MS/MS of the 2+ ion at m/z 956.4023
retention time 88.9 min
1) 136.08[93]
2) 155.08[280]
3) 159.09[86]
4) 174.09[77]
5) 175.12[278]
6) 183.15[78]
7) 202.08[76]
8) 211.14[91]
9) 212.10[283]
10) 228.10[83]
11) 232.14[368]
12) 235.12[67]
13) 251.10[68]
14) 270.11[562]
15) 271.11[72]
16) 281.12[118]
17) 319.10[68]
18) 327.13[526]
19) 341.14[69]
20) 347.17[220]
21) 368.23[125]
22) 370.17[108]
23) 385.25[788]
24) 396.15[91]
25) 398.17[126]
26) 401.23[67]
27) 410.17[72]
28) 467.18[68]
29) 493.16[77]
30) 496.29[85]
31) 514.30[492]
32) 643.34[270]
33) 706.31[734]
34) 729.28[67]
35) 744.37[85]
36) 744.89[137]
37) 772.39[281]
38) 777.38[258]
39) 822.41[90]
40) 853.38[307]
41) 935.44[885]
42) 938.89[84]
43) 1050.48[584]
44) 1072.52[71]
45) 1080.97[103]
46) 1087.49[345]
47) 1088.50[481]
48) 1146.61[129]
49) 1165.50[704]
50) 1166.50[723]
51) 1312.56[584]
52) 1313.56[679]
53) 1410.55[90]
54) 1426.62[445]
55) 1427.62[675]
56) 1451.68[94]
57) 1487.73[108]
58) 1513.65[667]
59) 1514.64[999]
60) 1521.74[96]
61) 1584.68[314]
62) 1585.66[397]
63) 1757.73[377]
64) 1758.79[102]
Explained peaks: y1 175.12 | y3 385.25 | y4 514.30 | y5 643.34 | y6 772.39 | y7 935.44 | y8 1050.48 | y9 1165.50 | y10 1312.56 | y12 1513.65 | y13 1584.68 | b2 155.08 | b3 212.10 | b4 327.13 | b5 398.17 | y3-NH3 368.23 | y4-H2O 496.29 | b6-H2O 467.18 | b8-NH3 729.28 | a5 370.17 | internal SN-CO 174.09 | internal PL-CO 183.15 | internal SN 202.08 | internal PL 211.14 | internal PGD 270.11 | internal PGDA 341.14 | Imm-Y 136.08 | y9 isotope 1166.50 | y10 isotope 1313.56 | y12 isotope 1514.64
Candidates:
  GPGDASNFDDYEEEPLR at M+1, fairly high, 85%
Calculated monoisotopic mass: 1909.7966 Da
Explained intensity: 62%

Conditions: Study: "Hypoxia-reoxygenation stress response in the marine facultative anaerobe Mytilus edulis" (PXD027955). Sampled organism(s): Mytilus edulis. Conditions of this sample: material: digestive gland mitochondria; extract: phosphoprotein enrichment; treatment: hypoxia-reoxygenation (10 min anoxia, 15 min reoxygenation). Cleaved with trypsin. Mass spectrometer used: Q Exactive.